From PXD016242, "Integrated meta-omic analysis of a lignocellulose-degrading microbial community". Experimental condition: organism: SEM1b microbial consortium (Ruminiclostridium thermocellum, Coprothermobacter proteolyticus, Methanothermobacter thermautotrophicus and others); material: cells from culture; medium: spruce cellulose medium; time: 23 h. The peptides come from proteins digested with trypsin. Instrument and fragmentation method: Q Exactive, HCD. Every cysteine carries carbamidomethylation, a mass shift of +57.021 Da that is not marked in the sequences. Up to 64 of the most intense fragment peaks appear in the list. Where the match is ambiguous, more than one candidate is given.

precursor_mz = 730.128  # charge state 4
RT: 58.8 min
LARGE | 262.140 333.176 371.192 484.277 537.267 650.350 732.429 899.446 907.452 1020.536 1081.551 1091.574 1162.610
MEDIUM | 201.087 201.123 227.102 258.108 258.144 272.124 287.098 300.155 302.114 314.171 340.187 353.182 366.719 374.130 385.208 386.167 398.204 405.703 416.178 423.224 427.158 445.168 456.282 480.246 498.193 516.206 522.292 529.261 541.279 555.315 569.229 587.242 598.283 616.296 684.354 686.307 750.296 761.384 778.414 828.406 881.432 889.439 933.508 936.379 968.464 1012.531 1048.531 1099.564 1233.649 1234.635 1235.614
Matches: {"IAEAVAESGAISIVGGGDSAAAIEQLGFADK": 0.99}
Calculated monoisotopic mass: 2916.4716 Da
Explained intensity: 69%
Bonds covered: 20 of 30
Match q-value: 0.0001
Protein match: Phosphoglycerate kinase (pgk, L7VTZ3)
Protein positions: 338-368
Neutral mass: 2916.483 Da
Order not fixed by the main ion series: I1-E3, S8-G9, I13-S19, D30-K31
Marked peaks: internal AE (201.087) | internal IS (201.123) | internal EQ (258.108) | y2 (262.140) | internal AEA (272.124) | internal GGGD (287.098) | internal EAV (300.155) | b3 (314.171) | y3 (333.176) | internal IEQ-H2O (353.182) | internal IEQ (371.192) | b4 (385.208) | a5 (456.282) | y4 (480.246) | b5 (484.277) | y5 (537.267) | b6 (555.315) | y6 (650.350) | b7 (684.354) | y7-NH3 (761.384) | y7 (778.414) | b9 (828.406) | b10-H2O (881.432) | y8-H2O (889.439) | b10 (899.446) | y8 (907.452) | b11 (1012.531) | y9 (1020.536) | b12-H2O (1081.551) | y10 (1091.574) | b12 (1099.564) | y11 (1162.610) | y12 (1233.649)